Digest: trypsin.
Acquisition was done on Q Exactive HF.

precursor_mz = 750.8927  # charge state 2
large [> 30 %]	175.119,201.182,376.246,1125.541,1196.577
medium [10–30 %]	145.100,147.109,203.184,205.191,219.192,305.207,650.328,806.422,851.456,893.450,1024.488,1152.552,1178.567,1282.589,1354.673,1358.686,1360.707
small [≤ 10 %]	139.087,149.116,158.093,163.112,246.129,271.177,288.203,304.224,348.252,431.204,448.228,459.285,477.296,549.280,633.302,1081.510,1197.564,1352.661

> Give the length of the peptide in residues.
Residue count: 11.

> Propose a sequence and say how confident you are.
1. [iTRAQ8plex]-ATMSGVTTC[Carbamidomethyl]LR (99%)

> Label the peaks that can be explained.
ion	m/z
y10	1125.541
y1	175.119
b1	376.246
y8	893.450
y9	1024.488
y7	806.422
y5	650.328
b6	851.456
b2-H2O	459.285
y3-NH3	431.204
b2	477.296
a1	348.252
y2-NH3	271.177
y1-NH3	158.093
y5-NH3	633.302
y4	549.280
y2	288.203
y3	448.228

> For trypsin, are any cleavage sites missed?
There are none.

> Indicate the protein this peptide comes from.
Tubulin beta chain (TUBB4B, A0A452FM11), residues 231 to 241 (not unique: other genes encoding it, 5).

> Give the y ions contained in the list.
y1, y2, y3, y4, y5, y7, y8, y9 and y10.

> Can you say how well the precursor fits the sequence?
The theoretical m/z is 750.8944, which gives an error of -2.3 ppm.